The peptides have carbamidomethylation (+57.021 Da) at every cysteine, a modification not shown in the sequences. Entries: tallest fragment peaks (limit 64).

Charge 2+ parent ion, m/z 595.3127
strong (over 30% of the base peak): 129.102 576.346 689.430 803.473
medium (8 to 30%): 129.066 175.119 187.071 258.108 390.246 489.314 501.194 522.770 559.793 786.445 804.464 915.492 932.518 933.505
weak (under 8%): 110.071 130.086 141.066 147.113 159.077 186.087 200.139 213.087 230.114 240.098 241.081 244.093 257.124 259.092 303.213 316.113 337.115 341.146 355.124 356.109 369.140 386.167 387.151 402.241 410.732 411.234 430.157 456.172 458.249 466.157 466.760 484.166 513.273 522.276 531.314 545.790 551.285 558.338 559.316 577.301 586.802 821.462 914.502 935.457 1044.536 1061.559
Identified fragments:
y1: 175.119
y2: 303.213
y3: 390.246
y4: 489.314
y5: 576.346
y6: 689.430
y7: 803.473
y7++: 402.241
y8: 932.518
y8++: 466.760
y9: 1061.559
y10++: 559.793
b2: 129.066
b3: 258.108
b4: 387.151
b5: 501.194
y5-H2O: 558.338
y5-NH3: 559.316
y7-NH3: 786.445
y8-H2O: 914.502
y8-NH3: 915.492
y8-NH3++: 458.249
y9-NH3: 1044.536
y9-H2O++: 522.276
y9-NH3++: 522.770
y10-NH3++: 551.285
b3-H2O: 240.098
b3-NH3: 241.081
b4-H2O: 369.140
b5-NH3: 484.166
a3: 230.114
precursor-NH3++: 586.802
internal-GQ[Deamidated]-CO: 159.077
internal-GQ[Deamidated]: 187.071
internal-EN: 244.093
internal-Q[Deamidated]E: 259.092
internal-GQ[Deamidated]E: 316.113
internal-GQ[Deamidated]EN: 430.157
Interpretation: AGQ[Deamidated]ENISVSKR [99%]
Molecular formula: C48H84N16O19
Share of listed intensity explained: 73%
Protein: Sodium/potassium-transporting ATPase subunit alpha-2 (ATP1A2, P50993)
Position in protein: 433-443
Species: Homo sapiens
Order not shown by the fragments: none

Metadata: Organism: Homo sapiens. Proteins were digested with trypsin. Ion dissociation was performed by HCD.